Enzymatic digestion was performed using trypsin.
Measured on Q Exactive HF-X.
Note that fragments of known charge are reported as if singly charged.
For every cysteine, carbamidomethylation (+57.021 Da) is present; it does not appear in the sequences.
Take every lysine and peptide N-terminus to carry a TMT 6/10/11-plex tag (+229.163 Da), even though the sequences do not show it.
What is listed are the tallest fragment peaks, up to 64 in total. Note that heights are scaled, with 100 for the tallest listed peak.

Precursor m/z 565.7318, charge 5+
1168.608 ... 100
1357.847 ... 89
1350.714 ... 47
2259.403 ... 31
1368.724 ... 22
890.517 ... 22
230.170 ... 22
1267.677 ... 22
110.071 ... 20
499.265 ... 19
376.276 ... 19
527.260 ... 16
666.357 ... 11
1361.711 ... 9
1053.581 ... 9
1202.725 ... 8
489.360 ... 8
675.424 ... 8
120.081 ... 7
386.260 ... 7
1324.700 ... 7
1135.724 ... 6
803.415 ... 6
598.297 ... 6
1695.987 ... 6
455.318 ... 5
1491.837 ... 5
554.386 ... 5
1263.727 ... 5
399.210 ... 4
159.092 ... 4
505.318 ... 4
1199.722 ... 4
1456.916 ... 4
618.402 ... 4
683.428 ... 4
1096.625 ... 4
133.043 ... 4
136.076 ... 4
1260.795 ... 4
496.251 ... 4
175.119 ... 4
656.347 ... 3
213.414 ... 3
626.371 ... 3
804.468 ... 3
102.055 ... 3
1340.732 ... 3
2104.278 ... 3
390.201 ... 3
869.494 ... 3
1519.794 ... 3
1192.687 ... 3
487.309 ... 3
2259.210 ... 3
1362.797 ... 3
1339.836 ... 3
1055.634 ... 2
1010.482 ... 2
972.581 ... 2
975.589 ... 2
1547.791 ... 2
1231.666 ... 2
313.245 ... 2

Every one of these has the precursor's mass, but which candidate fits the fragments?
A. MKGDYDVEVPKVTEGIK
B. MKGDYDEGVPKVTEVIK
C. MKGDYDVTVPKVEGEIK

Best fit: C
For the b and y ions, the match counts are 7 for A, 5 for B and 13 for C.

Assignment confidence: 0.99
Fragment ions: 102.055 (imm(E)) | 136.076 (imm(Y)) | 230.170 (cleaved tag) | 376.276 (y1) | 455.318 (int PK) | 489.360 (y2) | 554.386 (int VPK) | 618.402 (y3) | 675.424 (y4) | 683.428 (int PKVE) | 804.468 (y5) | 869.494 (int PKVEGE) | 890.517 (b4) | 1053.581 (b5) | 1168.608 (b6) | 1260.795 (y7) | 1267.677 (b7) | 1339.836 (y8-H2O) | 1340.732 (a8) | 1350.714 (b8-H2O) | 1357.847 (y8) | 1368.724 (b8) | 1456.916 (y9)